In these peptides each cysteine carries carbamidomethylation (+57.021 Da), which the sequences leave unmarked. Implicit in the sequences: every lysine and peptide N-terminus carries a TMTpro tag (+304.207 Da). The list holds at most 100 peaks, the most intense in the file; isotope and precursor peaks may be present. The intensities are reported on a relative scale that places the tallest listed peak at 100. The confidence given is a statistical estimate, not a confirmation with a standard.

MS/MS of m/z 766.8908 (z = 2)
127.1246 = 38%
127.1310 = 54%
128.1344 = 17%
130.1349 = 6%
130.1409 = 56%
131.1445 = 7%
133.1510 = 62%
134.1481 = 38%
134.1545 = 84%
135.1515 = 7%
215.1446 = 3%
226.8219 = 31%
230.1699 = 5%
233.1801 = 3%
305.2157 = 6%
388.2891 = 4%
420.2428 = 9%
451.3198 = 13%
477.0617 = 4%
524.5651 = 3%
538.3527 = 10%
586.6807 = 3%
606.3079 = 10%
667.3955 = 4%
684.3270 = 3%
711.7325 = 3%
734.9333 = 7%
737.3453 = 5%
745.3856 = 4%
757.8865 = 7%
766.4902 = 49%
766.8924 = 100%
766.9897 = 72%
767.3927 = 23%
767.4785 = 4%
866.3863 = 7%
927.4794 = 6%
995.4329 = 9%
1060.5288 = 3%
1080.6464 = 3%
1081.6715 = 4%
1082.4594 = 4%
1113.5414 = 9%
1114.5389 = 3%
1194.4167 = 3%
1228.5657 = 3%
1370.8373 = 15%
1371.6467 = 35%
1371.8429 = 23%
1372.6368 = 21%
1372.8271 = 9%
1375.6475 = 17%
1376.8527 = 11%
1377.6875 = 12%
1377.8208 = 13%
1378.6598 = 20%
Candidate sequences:
  DGEMEESK	99%
Formula: C51[13C]14H107N11[15N]4O24S
Calculated monoisotopic mass: 1531.7685 Da
Mass error: -1.0 ppm
Intensity explained: 61%
Backbone bonds with an ion: 6 of 7
Observed mass: 1531.767 Da
Peak identities: 451.3198 = y1 | 538.3527 = y2 | 667.3955 = y3 | 927.4794 = y5 | 1113.5414 = y7 | 420.2428 = b1 | 606.3079 = b3 | 737.3453 = b4 | 866.3863 = b5 | 995.4329 = b6 | 1082.4594 = b7 | 757.8865 = prec-H2O 2+ | 766.8924 = prec 2+ | 305.2157 = intact tag | 127.1246 = reporter ion | 127.1310 = reporter ion | 128.1344 = reporter ion | 130.1349 = reporter ion | 130.1409 = reporter ion | 131.1445 = reporter ion | 133.1510 = reporter ion | 134.1481 = reporter ion | 134.1545 = reporter ion | 135.1515 = reporter ion | 767.3927 = prec 2+ isotope | 1114.5389 = y7 isotope

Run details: Peptides were generated by digestion with trypsin. The experiment used Orbitrap Fusion Lumos as its mass spectrometer.